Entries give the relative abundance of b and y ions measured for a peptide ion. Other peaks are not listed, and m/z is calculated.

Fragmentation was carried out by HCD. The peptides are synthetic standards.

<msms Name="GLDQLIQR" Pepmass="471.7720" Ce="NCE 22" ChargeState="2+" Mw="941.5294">
<mz>171.113 175.119 286.140 303.178 329.206 386.719 414.198 416.262 443.261 527.282 529.346 640.366 657.404 768.425 772.431</mz>
<intensity>69 38 32 63 6 46 19 100 8 25 64 15 34 6 93</intensity>
<assignment>"b2" "y1" "b3" "y2" "y5(2+)" "y6(2+)" "b4" "y3" "y7(2+)" "b5" "y4" "b6" "y5" "b7" "y6"</assignment>
</msms>

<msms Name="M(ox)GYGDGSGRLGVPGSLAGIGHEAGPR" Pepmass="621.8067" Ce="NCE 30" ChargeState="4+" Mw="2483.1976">
<mz>175.119 205.064 272.172 329.193 333.670 362.180 368.127 400.230 418.722 425.149 440.234 447.233 482.752 529.273 534.232 539.294 540.176 582.810 583.767 600.999 611.320 630.010 649.017 659.847 666.332 687.359 704.320 706.366 723.353 737.892 760.721 779.728 824.891 836.437 893.459 964.496 1059.046 1067.458 1077.580 1166.526 1221.633 1318.686</mz>
<intensity>7 38 4 9 20 23 43 21 11 2 52 23 26 21 8 8 4 8 8 5 13 5 38 78 24 25 9 100 81 2 31 28 2 14 53 32 2 4 2 12 2 2</intensity>
<assignment>"y1" "b2" "y2" "y3" "y6(2+)" "y7(2+)" "b3" "y4" "y8(2+)" "b4" "y14(3+)" "y9(2+)" "y10(2+)" "y5" "b11(2+)" "y11(2+)" "b5" "y12(2+)" "b12(2+)" "y19(3+)" "y13(2+)" "y20(3+)" "y21(3+)" "y14(2+)" "y6" "y22(3+)" "b15(2+)" "y23(3+)" "y7" "y16(2+)" "y24(3+)" "y25(3+)" "b18(2+)" "y8" "y9" "y10" "y23(2+)" "b11" "y11" "b12" "y13" "y14"</assignment>
</msms>

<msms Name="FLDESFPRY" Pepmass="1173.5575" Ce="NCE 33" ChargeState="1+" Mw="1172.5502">
<mz>261.160 376.187 435.235 505.229 582.303 592.261 669.336 798.378 913.405 992.484</mz>
<intensity>3 8 22 5 7 8 44 100 5 12</intensity>
<assignment>"b2" "b3" "y3" "b4" "y4" "b5" "y5" "y6" "y7" "b8"</assignment>
</msms>

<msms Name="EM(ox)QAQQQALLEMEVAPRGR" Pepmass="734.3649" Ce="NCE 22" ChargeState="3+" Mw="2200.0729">
<mz>175.119 277.085 278.669 405.144 458.245 476.181 522.766 579.308 635.850 671.369 735.398 799.428 863.457 898.975 915.483 963.005 1036.522</mz>
<intensity>4 14 11 4 7 4 14 13 12 34 41 84 100 72 5 44 7</intensity>
<assignment>"y1" "b2" "y5(2+)" "b3" "y8(2+)" "b4" "y9(2+)" "y10(2+)" "y11(2+)" "y12(2+)" "y13(2+)" "y14(2+)" "y15(2+)" "y16(2+)" "y8" "y17(2+)" "y18(2+)"</assignment>
</msms>

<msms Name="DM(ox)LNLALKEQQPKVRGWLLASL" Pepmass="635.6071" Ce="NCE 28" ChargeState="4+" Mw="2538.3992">
<mz>132.102 219.134 263.070 290.171 376.154 490.197 603.281 650.832 674.318 684.077 684.411 713.058 722.092 748.441 750.752 759.786 774.431 787.402 803.442 808.798 877.010 933.552 1069.083</mz>
<intensity>74 100 50 9 9 7 6 10 3 4 3 14 15 5 37 56 66 3 65 3 5 4 4</intensity>
<assignment>"y1" "y2" "b2" "y3" "b3" "b4" "b5" "b11(2+)" "b6" "y18(3+)" "y12(2+)" "b18(3+)" "y19(3+)" "y13(2+)" "b19(3+)" "y20(3+)" "b20(3+)" "b7" "b21(3+)" "y21(3+)" "y15(2+)" "y16(2+)" "b18(2+)"</assignment>
</msms>